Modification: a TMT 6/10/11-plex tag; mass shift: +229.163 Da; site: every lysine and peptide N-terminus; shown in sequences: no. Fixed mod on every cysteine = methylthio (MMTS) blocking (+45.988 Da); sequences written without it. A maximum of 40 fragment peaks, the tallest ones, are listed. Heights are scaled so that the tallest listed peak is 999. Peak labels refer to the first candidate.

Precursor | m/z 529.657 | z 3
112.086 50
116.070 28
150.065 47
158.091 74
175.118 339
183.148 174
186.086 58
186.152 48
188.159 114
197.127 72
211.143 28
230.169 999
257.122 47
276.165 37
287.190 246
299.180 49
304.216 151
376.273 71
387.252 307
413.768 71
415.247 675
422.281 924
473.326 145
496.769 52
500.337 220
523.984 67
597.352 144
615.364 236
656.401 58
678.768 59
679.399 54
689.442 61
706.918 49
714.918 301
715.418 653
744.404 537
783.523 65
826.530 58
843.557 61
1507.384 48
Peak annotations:
| m/z | ion |
|---|---|
| 175.118 | y1 +R |
| 276.165 | y2 +T |
| 843.557 | y5 +PLK |
| 422.281 | y5^2 |
| 287.190 | b1 +G |
| 415.247 | b2 +Q |
| 615.364 | b4 +IS |
| 744.404 | b5 +E |
| 656.401 | b8^2 +PLK |
| 706.918 | b9^2 +T |
| 158.091 | y1-NH3 |
| 826.530 | y5-NH3 |
| 413.768 | y5-NH3^2 |
| 597.352 | b4-H2O |
| 387.252 | a2 |
| 500.337 | a3 |
| 523.984 | p-NH3^3 |
| 183.148 | internal PL-CO |
| 211.143 | internal PL |
| 112.086 | immonium R-NH3 |
| 230.169 | intact tag |
Top hit: GQISEPLKTR, confident
Molecular formula: C64[13C]8H125N17[15N]2O20; Explained intensity: 72%; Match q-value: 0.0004; Order taken from the database: I3-S4, P6-K8

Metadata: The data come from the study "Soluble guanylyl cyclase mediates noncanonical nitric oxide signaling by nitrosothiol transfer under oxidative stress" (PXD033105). Organisms in this study: Mus musculus and Rattus norvegicus. Enzymatic digestion was performed using trypsin. Spectrometer: Q Exactive HF.